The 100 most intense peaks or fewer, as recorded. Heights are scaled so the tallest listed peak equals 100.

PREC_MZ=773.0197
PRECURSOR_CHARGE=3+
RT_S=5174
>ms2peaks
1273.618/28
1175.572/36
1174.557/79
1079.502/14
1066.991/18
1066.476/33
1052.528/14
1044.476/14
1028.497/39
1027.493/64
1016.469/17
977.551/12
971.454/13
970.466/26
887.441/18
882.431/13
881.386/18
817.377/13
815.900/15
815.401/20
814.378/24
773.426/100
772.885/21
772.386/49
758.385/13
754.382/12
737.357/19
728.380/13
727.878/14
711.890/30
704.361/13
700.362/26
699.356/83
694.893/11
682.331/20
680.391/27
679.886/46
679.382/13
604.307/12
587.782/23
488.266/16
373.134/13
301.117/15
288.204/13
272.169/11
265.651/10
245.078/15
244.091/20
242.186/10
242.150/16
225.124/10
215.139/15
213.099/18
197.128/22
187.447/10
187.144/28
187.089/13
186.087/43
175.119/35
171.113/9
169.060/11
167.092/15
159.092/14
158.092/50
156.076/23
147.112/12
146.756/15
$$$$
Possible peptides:
1. NADEEEGGELVFGGVDPNH[Carbamidomethyl]FK (0.70)
Neutral mass: 2316.037 Da
Assigned peaks:
  147.11 y1 +K
  488.27 y3 +H[Carbamidomethyl]F
  699.36 y5 +PN
  814.38 y6 +D
  970.47 y8 +GV
  1027.49 y9 +G
  1174.56 y10 +F
  587.78 y10 2+
  1273.62 y11 +V
  758.39 y13 2+ +EL
  815.40 y15 2+ +GG
  1066.48 y19 2+
  186.09 b2 +NA
  301.12 b3 +D
  682.33 y5-NH3
  169.06 b2-NH3
  158.09 a2
  244.09 int. EGG
  245.08 int. DE
  373.13 int. EEGG
  187.09 b2 13C
  700.36 y5 13C
  815.90 y15 2+ 13C
  1028.50 y9 13C

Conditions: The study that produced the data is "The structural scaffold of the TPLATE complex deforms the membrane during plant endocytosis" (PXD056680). The sample is from Arabidopsis thaliana. The study determines the structure and flexibility of the plant TPLATE endocytic complex by integrative structural approaches including crosslinking mass spectrometry. Proteolytic enzyme: trypsin.